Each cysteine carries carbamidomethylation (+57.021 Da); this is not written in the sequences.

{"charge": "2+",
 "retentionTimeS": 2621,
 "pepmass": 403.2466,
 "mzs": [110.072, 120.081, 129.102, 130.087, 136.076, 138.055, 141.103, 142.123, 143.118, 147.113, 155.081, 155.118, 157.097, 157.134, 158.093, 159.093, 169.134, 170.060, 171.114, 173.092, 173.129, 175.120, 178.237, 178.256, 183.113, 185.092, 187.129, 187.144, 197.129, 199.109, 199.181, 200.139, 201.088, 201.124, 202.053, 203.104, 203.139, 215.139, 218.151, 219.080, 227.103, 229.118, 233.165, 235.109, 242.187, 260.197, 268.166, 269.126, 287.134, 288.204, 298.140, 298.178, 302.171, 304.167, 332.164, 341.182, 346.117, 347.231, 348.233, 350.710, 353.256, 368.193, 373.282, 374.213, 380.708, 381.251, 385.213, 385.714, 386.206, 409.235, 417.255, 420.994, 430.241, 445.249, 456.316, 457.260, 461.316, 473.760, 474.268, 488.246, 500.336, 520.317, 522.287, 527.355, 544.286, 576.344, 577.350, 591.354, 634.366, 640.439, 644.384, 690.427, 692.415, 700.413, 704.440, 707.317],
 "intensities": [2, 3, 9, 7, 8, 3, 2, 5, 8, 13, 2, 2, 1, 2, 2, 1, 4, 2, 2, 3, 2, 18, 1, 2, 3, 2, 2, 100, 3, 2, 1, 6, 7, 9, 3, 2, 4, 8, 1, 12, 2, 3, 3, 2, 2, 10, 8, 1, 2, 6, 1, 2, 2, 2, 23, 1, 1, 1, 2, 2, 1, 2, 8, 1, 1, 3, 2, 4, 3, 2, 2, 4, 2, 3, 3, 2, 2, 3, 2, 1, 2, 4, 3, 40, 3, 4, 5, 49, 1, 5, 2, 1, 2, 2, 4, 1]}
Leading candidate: TIAM[Oxidation]LLK
Reliability: confident, 99%
Modifications: oxidation on M4; Calculated monoisotopic mass: 804.4779 Da; Precursor mass error: +0.9 ppm; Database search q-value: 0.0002; Organism: Moorella thermoacetica; Precursor neutral mass: 804.479 Da; Order not shown by the fragments: none
Interpreted peaks:
129.102	y1-H2O
130.087	y1-NH3
147.113	y1
187.144	a2
197.129	b2-H2O
215.139	b2
219.080	AM[Oxidation] internal
242.187	y2-H2O
260.197	y2
268.166	b3-H2O
332.164	IAM[Oxidation] internal
373.282	y3
374.213	M[Oxidation]LL internal
445.249	IAM[Oxidation]L internal
456.316	y4-CH4SO
520.317	y4
527.355	y5-CH4SO
591.354	y5
640.439	y6-CH4SO
704.440	y6

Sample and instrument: Derived from Moorella thermoacetica ATCC 39073. Sample details: strain: ATCC 39073. The protease here was trypsin. MS instrument: Orbitrap Fusion Lumos | fragmentation: HCD.